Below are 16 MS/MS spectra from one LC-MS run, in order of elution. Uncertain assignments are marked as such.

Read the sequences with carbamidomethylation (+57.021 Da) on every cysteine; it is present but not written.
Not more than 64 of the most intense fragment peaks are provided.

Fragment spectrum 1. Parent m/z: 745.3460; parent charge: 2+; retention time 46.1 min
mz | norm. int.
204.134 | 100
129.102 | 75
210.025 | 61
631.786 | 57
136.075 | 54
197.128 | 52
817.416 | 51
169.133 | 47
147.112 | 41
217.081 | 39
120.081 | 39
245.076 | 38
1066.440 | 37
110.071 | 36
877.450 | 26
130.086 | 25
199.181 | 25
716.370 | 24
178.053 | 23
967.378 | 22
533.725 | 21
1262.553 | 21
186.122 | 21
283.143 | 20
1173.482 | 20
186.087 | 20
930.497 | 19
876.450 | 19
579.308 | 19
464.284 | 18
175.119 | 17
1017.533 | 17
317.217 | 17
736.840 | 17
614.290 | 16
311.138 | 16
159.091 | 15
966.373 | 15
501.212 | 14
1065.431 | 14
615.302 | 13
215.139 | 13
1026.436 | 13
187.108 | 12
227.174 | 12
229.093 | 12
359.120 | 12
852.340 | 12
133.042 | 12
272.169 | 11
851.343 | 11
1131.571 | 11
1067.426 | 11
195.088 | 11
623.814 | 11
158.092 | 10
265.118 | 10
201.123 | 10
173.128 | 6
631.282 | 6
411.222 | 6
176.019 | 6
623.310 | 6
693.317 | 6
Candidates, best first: unidentified

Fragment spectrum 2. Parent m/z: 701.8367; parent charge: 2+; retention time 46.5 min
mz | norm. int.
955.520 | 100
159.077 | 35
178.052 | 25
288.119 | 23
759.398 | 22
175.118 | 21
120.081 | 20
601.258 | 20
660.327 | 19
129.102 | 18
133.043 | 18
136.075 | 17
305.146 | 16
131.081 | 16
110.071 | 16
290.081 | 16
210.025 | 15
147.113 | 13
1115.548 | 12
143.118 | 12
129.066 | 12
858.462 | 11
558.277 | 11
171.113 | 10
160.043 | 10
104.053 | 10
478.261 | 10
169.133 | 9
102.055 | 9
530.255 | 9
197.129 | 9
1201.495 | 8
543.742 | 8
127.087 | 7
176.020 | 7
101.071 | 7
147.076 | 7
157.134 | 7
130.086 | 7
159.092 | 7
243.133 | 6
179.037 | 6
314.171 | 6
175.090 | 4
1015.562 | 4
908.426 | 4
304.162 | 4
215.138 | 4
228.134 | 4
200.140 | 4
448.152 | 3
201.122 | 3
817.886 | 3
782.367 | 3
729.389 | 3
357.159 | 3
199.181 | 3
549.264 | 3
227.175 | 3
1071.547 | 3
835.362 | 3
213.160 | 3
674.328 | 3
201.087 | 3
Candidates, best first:
  SAECPVVNELER | 0.99
Theoretical neutral mass: 1401.6558 Da
Interpreted peaks:
955.520  y8
159.077  b2
288.119  b3
759.398  y6
175.118  y1
660.327  y5
133.043  imm(C(cam))
131.081  a2
290.081  int(EC)
1115.548  y9
858.462  y7
558.277  y9++
478.261  y8++
169.133  int(PV-CO)
102.055  imm(E)
197.129  int(PV)
243.133  int(EL)
304.162  y2
215.138  int(EL-CO)
448.152  b4
357.159  int(CPV)
549.264  y9-H2O++
201.087  int(AE)

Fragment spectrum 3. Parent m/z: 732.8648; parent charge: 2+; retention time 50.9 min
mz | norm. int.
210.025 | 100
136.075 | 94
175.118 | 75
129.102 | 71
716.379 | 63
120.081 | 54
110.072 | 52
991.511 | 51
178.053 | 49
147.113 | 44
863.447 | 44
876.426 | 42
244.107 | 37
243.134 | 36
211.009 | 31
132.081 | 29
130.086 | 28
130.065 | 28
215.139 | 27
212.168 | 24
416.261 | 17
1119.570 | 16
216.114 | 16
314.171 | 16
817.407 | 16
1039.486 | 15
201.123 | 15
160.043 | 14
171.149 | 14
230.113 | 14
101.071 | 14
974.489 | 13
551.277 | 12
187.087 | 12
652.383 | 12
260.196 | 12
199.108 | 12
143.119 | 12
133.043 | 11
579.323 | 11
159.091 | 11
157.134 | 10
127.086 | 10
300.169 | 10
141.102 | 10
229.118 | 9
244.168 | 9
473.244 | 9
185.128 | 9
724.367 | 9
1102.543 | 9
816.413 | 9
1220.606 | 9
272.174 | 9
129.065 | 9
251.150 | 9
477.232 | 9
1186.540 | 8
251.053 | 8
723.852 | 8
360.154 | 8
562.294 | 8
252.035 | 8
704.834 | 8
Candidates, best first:
  GWTQQFHYGAIR via the M+1 peak | 0.99
Theoretical neutral mass: 1462.7106 Da
Interpreted peaks:
136.075  imm(Y)
175.118  y1
716.379  y6
120.081  imm(F)
110.072  imm(H)
991.511  y8
863.447  y7
244.107  b2
416.261  y4
1119.570  y9
216.114  a2
230.113  int(TQ)
101.071  imm(Q)
974.489  y8-NH3
579.323  y5
159.091  imm(W)
157.134  int(AI-CO)
185.128  int(AI)
1102.543  y9-NH3
1220.606  y10
129.065  int(GA)
723.852  p-NH3++
562.294  y5-NH3

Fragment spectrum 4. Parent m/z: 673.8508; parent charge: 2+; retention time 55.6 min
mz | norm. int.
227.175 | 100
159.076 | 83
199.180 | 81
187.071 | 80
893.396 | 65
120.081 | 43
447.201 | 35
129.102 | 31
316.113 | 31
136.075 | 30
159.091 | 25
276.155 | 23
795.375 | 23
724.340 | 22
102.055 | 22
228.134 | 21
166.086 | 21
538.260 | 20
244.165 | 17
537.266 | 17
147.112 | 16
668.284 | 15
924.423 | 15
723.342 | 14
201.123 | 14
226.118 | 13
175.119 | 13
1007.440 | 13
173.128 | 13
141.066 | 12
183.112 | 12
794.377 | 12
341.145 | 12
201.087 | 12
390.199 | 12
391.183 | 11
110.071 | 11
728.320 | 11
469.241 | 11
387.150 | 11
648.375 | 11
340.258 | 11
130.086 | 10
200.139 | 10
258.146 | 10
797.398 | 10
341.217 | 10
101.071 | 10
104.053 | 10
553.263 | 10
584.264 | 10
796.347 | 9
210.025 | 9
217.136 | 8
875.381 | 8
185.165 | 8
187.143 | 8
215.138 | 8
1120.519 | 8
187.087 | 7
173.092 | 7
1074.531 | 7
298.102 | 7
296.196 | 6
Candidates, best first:
  ILLNPQDKDGSF | 0.99
Theoretical neutral mass: 1345.6878 Da
Interpreted peaks:
227.175  b2
199.180  a2
893.396  y8
120.081  imm(F)
447.201  y8++
166.086  y1
668.284  y6
1007.440  y9
341.145  int(PQD)
469.241  int(PQDK)
340.258  b3
341.217  int(LLN)
101.071  imm(Q)
553.263  y5
584.264  int(PQDKD)
796.347  y7
875.381  y8-H2O
1120.519  y10

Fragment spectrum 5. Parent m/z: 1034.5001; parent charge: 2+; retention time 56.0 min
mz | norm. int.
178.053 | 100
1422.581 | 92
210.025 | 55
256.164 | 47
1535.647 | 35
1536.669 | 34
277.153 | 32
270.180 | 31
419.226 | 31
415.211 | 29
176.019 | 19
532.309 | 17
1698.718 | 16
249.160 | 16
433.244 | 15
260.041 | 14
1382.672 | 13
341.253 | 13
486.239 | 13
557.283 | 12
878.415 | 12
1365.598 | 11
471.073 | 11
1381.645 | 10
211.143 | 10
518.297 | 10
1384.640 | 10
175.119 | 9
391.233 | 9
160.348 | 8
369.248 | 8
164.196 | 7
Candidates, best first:
  VGVIYIGDENEGYTAAHMK via the M+1 peak | 0.90
Theoretical neutral mass: 2065.9779 Da
Interpreted peaks:
1422.581  y13
256.164  b3
270.180  int(GVI)
415.211  y3
532.309  b5
433.244  int(GVIY)
341.253  a4
557.283  y5
878.415  y8
369.248  b4

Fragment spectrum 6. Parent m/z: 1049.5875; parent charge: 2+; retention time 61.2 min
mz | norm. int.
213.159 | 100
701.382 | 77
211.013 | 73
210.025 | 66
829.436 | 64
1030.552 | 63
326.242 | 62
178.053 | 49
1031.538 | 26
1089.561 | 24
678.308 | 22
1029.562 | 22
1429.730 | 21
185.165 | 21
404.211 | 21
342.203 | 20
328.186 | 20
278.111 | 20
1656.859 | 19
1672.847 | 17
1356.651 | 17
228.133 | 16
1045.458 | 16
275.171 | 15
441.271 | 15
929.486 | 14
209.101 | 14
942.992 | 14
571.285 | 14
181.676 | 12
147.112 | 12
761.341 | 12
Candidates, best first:
  VLLVDKDGN[+0.9840]ITVGAPTVEGAK via the M+1 peak | 0.50
  VLLVDKDGNITVGAPTVEGAK via the M+2 peak | 0.40
Deamidation and a 13C precursor both add about 1 Da.
Interpreted peaks, taking the likeliest candidate:
213.159  b2
701.382  y7
829.436  y9
326.242  b3
1029.562  y11
185.165  a2
404.211  y4
328.186  int(LVD)
1672.847  y17
228.133  int(VGA)
275.171  y3
441.271  int(LLVD)
942.992  y19++
147.112  y1

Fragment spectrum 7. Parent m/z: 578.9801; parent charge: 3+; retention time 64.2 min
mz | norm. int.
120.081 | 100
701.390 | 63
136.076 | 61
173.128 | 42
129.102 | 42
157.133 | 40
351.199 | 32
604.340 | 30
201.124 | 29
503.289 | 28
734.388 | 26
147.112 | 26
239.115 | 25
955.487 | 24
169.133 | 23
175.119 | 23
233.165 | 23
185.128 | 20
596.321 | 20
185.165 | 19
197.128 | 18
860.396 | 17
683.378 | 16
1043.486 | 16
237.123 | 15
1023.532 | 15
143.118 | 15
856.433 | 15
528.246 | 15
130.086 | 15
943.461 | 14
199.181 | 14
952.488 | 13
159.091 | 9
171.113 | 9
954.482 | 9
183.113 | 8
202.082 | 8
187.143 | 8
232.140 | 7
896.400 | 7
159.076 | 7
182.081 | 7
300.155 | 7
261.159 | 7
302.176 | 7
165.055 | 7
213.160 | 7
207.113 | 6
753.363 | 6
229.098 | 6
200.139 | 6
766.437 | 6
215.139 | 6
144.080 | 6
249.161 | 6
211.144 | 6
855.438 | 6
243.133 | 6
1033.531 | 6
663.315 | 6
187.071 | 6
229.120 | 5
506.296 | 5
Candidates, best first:
  KITYPMLADPTGALSR via the M+1 peak | 0.90
Theoretical neutral mass: 1732.9182 Da
Interpreted peaks:
701.390  y7
136.076  imm(Y)
351.199  y7++
604.340  y6
503.289  y5
734.388  b6
175.119  y1
683.378  y7-H2O
528.246  int(PMLAD)
300.155  int(LAD)
302.176  b5++
1033.531  b9
506.296  b4

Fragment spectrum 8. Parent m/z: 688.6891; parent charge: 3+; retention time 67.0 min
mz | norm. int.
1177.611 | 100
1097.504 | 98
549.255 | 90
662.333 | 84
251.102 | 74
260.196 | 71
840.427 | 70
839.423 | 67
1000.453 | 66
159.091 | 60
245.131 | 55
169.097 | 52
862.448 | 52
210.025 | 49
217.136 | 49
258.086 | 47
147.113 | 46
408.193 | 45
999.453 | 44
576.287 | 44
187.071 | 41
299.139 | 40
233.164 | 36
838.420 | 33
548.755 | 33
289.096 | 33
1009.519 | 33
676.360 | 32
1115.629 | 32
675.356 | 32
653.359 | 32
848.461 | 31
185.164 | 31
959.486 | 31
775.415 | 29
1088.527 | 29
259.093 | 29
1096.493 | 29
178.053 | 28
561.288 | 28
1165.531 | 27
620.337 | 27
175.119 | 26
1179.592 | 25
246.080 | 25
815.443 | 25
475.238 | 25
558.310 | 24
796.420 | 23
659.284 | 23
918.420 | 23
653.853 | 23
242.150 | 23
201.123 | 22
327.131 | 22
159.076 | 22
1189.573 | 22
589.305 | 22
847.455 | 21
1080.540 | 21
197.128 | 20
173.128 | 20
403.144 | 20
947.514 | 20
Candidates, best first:
  ADACQIVKPAFSLTADDIK via the M+1 peak | 0.99
Theoretical neutral mass: 2062.0405 Da
Interpreted peaks:
1177.611  y11
662.333  y6
260.196  y2
862.448  y8
147.113  y1
187.071  b2
1009.519  y9
653.359  y12++
775.415  y7
561.288  y5
659.284  b6
159.076  a2
589.305  y11++
1080.540  y10
403.144  int(TADD)

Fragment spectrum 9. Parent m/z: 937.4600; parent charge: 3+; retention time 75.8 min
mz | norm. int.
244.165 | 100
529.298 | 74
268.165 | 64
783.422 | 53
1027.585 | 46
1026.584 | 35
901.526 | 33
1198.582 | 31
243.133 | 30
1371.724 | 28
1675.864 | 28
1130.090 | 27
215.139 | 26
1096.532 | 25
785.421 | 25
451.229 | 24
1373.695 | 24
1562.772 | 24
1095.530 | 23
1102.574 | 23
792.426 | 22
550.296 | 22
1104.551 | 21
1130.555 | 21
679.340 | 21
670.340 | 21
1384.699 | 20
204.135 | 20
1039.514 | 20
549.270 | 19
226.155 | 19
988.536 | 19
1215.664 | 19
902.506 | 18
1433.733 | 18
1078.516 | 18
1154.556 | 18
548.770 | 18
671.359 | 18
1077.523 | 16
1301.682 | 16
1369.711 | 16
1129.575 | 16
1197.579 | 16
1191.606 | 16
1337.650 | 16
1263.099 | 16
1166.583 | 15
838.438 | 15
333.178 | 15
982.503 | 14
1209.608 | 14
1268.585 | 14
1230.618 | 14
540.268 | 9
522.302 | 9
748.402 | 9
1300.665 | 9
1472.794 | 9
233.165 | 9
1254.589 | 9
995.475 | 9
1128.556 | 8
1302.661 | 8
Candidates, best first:
  ATIESTEDTSVIEAM[+15.9949]LNSPFKPVEGK via the M+1 peak | 0.90
Theoretical neutral mass: 2808.3739 Da
Interpreted peaks:
529.298  y5
268.165  b3-H2O
901.526  y8
1675.864  y15
1562.772  y14
1095.530  y20-NH3++
1102.574  y10
204.135  y2
1039.514  y19++
988.536  y9
1215.664  y11
1433.733  y13
1154.556  y21++
838.438  y15++
333.178  y3
1230.618  b23-NH3++

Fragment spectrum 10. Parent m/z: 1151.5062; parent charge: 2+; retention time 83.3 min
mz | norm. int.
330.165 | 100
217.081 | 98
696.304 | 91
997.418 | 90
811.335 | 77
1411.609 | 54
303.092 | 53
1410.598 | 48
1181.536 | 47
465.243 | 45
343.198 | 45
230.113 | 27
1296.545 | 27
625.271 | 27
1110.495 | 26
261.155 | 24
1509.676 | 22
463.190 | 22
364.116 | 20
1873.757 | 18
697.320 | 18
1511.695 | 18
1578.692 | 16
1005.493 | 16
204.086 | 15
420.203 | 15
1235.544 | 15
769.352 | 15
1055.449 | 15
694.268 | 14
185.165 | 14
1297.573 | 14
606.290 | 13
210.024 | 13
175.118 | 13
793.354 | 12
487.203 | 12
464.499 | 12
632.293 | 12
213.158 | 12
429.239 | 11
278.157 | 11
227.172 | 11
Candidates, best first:
  SEIVDTM[+15.9949]VNDALWDACGFNK via the M+1 peak | 0.45
  SELVDTM[+15.9949]VNDALWDACGFNK via the M+1 peak | 0.45
  SEIVDTM[+15.9949]VN[+0.9840]DALWDACGFNK | 0.10
Interpreted peaks, taking the likeliest candidate:
330.165  b3
217.081  b2
696.304  y6
997.418  y8
811.335  y7
1411.609  y12 isotope
1410.598  y12
1181.536  y10
465.243  y4
1296.545  y11
625.271  y5
1110.495  y9
261.155  y2
1509.676  y13
364.116  int(DTM[+15.9949])
185.165  int(IV-CO)
213.158  int(IV)
429.239  b4

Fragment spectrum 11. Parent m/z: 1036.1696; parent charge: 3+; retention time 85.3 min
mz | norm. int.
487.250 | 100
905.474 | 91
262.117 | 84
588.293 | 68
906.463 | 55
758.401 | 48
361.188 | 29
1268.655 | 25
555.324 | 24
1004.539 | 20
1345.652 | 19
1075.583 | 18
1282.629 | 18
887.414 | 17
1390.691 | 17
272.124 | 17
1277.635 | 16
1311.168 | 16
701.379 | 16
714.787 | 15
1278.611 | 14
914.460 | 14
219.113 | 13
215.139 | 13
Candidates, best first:
  FNVVDM[+15.9949]NGQHVSEIELSDAVFGITPNEK via the M+1 peak | 0.75
  FNVVDM[+15.9949]N[+0.9840]GQHVSEIELSDAVFGITPNEK | 0.10
Deamidation and a 13C precursor both add about 1 Da.
Interpreted peaks, taking the likeliest candidate:
487.250  y4
905.474  y8
262.117  b2
588.293  y5
758.401  y7
361.188  b3
1004.539  y9
1075.583  y10
1277.635  y12
701.379  y6
215.139  int(IT)

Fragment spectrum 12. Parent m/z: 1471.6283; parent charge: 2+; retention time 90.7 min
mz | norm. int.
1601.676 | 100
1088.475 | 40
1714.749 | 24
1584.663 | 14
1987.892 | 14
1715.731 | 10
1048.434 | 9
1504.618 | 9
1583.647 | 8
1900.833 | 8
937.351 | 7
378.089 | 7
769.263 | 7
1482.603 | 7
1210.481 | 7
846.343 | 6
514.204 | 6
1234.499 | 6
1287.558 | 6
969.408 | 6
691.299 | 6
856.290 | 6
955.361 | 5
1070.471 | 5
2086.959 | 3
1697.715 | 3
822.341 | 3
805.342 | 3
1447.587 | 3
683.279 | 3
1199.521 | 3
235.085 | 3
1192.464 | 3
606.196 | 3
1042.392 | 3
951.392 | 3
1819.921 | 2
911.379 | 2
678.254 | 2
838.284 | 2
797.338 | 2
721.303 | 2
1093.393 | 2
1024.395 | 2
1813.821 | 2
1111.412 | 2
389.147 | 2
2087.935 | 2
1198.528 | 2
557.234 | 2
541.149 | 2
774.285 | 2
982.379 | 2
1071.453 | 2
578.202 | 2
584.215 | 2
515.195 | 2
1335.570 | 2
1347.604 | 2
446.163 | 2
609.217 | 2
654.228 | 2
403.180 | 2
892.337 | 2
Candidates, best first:
  DLCGCYSVSSVLPGCAQPWNHGETFT | 0.99
Theoretical neutral mass: 2941.2469 Da
Interpreted peaks:
1601.676  y14
1088.475  y9
1714.749  y15
1584.663  y14-NH3
1987.892  y18
1504.618  y13
1583.647  y14-H2O
1900.833  y17
937.351  b8-H2O
378.089  int(CGC)
769.263  b6
1210.481  b11-H2O
514.204  int(PGCAQ)
1287.558  y11
691.299  y6
856.290  b7
955.361  b8
1070.471  y9-H2O
2086.959  y19
1697.715  y15-NH3
805.342  y7
1447.587  y12
1199.521  y10-NH3
606.196  b5
1042.392  b9
838.284  b7-H2O
721.303  int(PWNHGE)
1024.395  b9-H2O
1813.821  y16
1111.412  b10-H2O
389.147  b3
1198.528  y10-H2O
541.149  int(CGCY)
1071.453  y9-NH3
578.202  a5
446.163  b4

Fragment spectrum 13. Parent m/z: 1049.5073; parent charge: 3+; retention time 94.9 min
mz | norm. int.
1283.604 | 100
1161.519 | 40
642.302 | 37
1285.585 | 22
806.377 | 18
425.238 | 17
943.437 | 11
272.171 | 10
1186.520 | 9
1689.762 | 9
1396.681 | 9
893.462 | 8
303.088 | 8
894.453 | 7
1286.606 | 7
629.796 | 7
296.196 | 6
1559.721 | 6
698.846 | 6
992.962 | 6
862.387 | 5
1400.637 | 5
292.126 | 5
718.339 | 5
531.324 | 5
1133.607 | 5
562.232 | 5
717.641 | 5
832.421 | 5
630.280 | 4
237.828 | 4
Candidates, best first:
  FPMGEALDTAQPVVEYLPGWHCDITAAR via the M+2 peak | 0.75
  FPMGMALDTAQPVVEYLPGWHCDITAAR | 0.15
The evidence is split between these peptides.
Interpreted peaks, taking the likeliest candidate:
1283.604  y11
1161.519  b11
642.302  y11++
806.377  y7
425.238  int(PVVE)
943.437  y8
1186.520  y10
1396.681  y12
296.196  int(PVV)
1559.721  y13
698.846  y12++
531.324  y5
562.232  b5

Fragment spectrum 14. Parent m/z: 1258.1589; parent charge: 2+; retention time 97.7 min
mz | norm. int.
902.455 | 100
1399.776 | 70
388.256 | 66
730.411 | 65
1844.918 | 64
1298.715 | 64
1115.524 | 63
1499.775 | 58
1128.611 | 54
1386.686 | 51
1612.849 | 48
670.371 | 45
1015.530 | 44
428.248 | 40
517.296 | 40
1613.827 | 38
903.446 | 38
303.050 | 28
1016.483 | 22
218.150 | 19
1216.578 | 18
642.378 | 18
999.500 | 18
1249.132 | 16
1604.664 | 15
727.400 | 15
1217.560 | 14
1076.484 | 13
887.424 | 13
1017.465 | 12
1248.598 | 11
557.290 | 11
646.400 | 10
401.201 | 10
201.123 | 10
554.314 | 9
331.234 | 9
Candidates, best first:
  KLADELGCEVTGLLLGDNVEGIAK via the M+1 peak | 0.99
Theoretical neutral mass: 2513.3047 Da
Interpreted peaks:
902.455  y9
1399.776  y14
388.256  y4
730.411  y7
1844.918  y18
1298.715  y13
1115.524  b10
1499.775  b14
1128.611  y11
1386.686  b13
1612.849  b15
670.371  b6
1015.530  y10
428.248  b4
517.296  y5
1016.483  b9
218.150  y2
1216.578  b11
642.378  a6
999.500  b19++
1249.132  p-NH3++
727.400  b7
887.424  b8
557.290  b5
201.123  y2-NH3
331.234  y3

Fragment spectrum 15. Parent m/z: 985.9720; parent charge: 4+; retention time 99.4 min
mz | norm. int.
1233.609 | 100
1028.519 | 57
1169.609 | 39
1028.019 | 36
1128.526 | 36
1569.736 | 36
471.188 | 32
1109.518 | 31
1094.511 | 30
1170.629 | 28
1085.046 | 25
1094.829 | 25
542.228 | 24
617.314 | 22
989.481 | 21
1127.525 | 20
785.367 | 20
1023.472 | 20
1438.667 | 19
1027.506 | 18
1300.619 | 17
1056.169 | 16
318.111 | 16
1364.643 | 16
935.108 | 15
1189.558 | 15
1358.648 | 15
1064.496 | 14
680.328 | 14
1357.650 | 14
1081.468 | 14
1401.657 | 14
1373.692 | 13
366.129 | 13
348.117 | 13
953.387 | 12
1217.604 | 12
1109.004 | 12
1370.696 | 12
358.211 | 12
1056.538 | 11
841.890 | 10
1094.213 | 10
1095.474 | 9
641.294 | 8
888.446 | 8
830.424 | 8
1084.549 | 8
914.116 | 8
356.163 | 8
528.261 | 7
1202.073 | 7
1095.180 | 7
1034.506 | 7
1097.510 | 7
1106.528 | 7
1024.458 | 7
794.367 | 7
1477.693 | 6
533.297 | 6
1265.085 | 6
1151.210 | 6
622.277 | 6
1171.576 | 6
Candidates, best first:
  ELMDAVDSYIPNPDREEDKPFLMPIEDVM[+15.9949]TISGR via the M+2 peak | 0.60
Interpreted peaks:
1233.609  y11
1169.609  y11-CH4SO
471.188  b4-H2O
1109.518  b19++
542.228  b5-H2O
617.314  y11++
1023.472  y9
318.111  int(MDA)
1364.643  y12
935.108  b24+++
680.328  y6
1401.657  y24++
366.129  int(DSY)
348.117  int(DSY-H2O)
358.211  int(PFL)
641.294  b6-H2O
356.163  b3-H2O
533.297  y5

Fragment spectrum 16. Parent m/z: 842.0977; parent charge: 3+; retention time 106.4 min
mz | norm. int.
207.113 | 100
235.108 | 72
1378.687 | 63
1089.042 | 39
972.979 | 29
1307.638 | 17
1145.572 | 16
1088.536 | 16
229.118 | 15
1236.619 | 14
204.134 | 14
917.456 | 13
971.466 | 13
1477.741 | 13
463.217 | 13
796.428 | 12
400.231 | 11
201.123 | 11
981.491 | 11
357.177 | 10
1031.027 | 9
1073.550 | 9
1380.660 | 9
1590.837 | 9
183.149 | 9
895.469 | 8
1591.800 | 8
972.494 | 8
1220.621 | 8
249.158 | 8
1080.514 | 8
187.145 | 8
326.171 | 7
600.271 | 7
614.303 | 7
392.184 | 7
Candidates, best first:
  AYIDVQNELVAAYNELRDELGK via the M+1 peak | 0.99
Theoretical neutral mass: 2522.2653 Da
Interpreted peaks:
207.113  a2
235.108  b2
1378.687  y12
1089.042  y19++ isotope
972.979  b17-H2O++
1307.638  y11
1145.572  b10
1088.536  y19++
229.118  int(ID)
1236.619  y10
204.134  y2
917.456  y16++
1477.741  y13
463.217  b4
201.123  int(ID-CO)
981.491  y17++
357.177  int(NEL)
1031.027  y18++
1073.550  y9
1590.837  y14
972.494  y17-H2O++

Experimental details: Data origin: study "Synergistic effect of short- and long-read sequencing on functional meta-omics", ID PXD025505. Proteolysis: trypsin. MS instrument: Q Exactive HF.